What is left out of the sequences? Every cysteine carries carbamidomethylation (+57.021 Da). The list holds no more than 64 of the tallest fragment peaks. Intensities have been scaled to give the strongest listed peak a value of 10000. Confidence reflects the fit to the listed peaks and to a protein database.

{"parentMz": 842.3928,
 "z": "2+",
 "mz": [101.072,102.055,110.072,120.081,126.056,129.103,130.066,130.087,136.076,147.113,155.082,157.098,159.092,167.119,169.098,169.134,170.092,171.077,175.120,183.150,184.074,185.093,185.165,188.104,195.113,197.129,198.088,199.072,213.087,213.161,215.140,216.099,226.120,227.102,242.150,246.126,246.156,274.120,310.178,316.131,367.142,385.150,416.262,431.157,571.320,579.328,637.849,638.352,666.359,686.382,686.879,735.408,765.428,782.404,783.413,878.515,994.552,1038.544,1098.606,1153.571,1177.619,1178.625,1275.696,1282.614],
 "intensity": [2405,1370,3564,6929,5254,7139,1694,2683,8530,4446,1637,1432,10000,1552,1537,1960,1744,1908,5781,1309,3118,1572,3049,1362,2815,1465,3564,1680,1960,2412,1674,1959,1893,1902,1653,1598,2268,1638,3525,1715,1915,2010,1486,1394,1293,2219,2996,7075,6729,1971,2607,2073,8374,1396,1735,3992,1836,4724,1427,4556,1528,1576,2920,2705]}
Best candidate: QSWEDCIVSYAVAR (prob. 0.99)
Modified residues: only the fixed ones
Intensity explained: 42%
Cleavages seen: 11 of 13
Protein match: Signal recognition particle subunit SRP68 (NCU10927, A7UWE1)
Location: 152-165
Precursor neutral mass: 1682.771 Da
Peak identities: 159.092 (immonium W), 136.076 (immonium Y), 765.428 (y7), 666.359 (y6), 175.120 (y1), 1038.544 (y9), 1153.571 (y10), 878.515 (y8), 198.088 (b2-H2O), 1282.614 (y11), 101.072 (a1), 246.156 (y2), 579.328 (y5), 385.150 (b3-NH3), 216.099 (b2), 199.072 (b2-NH3), 242.150 (int. AVA), 416.262 (y4), 431.157 (int. WED), 102.055 (immonium E), 188.104 (a2)

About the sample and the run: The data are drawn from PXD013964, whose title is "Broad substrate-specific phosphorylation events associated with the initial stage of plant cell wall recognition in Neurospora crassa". Taxonomy: Neurospora crassa. Conditions of this sample: strain: FGSC 2489; genotype: wild type; medium: Vogel's salts, pre-grown on 2% sucrose; treatment: cellobiose; dose: 0.5%; time: 2 minute. The digestion used trypsin. Instrument used: Q Exactive.